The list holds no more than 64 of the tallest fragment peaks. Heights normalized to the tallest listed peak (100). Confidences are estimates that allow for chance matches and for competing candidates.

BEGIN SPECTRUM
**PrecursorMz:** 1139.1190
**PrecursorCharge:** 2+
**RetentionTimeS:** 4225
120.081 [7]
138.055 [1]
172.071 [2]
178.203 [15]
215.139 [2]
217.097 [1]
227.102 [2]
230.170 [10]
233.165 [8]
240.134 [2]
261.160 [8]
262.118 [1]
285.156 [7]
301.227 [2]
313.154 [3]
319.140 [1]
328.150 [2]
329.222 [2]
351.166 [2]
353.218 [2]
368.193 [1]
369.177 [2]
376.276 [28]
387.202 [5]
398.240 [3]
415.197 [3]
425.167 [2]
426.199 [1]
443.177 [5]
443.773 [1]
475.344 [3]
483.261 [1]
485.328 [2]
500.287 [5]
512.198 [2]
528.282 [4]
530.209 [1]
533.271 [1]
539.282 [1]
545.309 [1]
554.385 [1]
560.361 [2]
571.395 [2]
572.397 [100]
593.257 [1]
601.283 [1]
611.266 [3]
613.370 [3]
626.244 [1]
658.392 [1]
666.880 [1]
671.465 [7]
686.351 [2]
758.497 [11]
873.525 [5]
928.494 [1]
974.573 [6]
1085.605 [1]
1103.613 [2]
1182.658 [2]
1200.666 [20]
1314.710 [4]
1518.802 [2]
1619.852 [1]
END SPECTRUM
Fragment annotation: 120.081 (imm F), 172.071 (internal GN), 215.139 (internal LT), 227.102 (internal PE), 230.170 (whole tag), 233.165 (a2), 261.160 (b2), 262.118 (internal FN), 285.156 (internal LGN), 319.140 (internal GFN), 328.150 (internal PET), 376.276 (y1), 398.240 (internal LLGN), 443.177 (internal PETD), 475.344 (y2), 528.282 (b5-NH3), 530.209 (internal PETDS), 545.309 (b5), 554.385 (y3-H2O), 572.397 (y3), 658.392 (b6), 671.465 (y4), 758.497 (y5), 873.525 (y6), 974.573 (y7), 1085.605 (y8-H2O), 1103.613 (y8), 1182.658 (y9-H2O), 1200.666 (y9), 1314.710 (y10), 1518.802 (y12), 1619.852 (y13)
Peptide: FLLGNLTGFNPETDSVPVK(tmt)
Estimated confidence: near certain
PTMs: a TMT 6/10/11-plex tag on K19 | Intensity explained: 77% | Residues whose order the peaks leave open: F1-L2, L3-N5, G8-F9

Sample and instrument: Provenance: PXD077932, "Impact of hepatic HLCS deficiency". Species: Mus musculus. The sample: run type: fraction series; material: liver; genotype: Hlcs floxed; time: 24 h fasted; tmt mix: eGFP-injected control and iCre-injected Hlcs liver knockout; fraction: 10. Enzymatic digestion was performed using trypsin. MS2 spectra: HCD, acquired on Orbitrap Fusion Lumos.